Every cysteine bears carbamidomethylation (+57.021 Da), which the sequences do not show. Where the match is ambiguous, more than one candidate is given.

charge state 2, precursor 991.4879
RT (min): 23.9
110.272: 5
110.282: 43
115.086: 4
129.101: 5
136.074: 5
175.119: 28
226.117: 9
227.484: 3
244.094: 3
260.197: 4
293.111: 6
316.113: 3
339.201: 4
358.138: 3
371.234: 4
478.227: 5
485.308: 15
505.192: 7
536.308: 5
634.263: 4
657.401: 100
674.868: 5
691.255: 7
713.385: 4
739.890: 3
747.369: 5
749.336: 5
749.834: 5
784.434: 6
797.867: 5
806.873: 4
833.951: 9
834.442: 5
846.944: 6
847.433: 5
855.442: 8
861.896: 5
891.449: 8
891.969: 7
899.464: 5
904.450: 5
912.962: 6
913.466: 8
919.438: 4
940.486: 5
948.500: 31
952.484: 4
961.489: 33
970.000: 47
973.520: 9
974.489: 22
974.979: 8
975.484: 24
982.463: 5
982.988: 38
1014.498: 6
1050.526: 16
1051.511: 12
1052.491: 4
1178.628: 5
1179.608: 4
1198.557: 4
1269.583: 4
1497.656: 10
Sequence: [-17.0265]-QTYEEGLKHEANNPQLK, 0.99
Elemental formula: C86H132N24O30
Calculated monoisotopic mass: 1980.9541 Da
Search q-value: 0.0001
Observed mass: 1980.961 Da
Stretches of unproven order: Q1-E4, L16-K17
Fragment assignments: [(982.988, "parent-NH3²⁺"), (1050.526, "y(9)"), (485.308, "y(4)"), (1497.656, "b(13)"), (913.466, "y(8)"), (505.192, "b(4)"), (691.255, "b(6)"), (784.434, "y(7)"), (136.074, "imm. Y"), (1178.628, "y(10)"), (674.868, "y(12)²⁺"), (129.101, "y(1)-H2O"), (749.834, "b(13)²⁺ M+1"), (982.463, "parent-H2O²⁺"), (749.336, "b(13)²⁺"), (861.896, "b(15)²⁺"), (797.867, "b(14)²⁺"), (713.385, "y(6)"), (260.197, "y(2)"), (1198.557, "b(10)"), (371.234, "y(3)-NH3"), (339.201, "internal PQL"), (1269.583, "b(11)"), (358.138, "b(3)-H2O"), (316.113, "internal EEG")]

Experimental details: organism=Bos taurus. The proteins underwent trypsin digestion. Fragmentation was carried out by HCD, with Q Exactive HF as the instrument.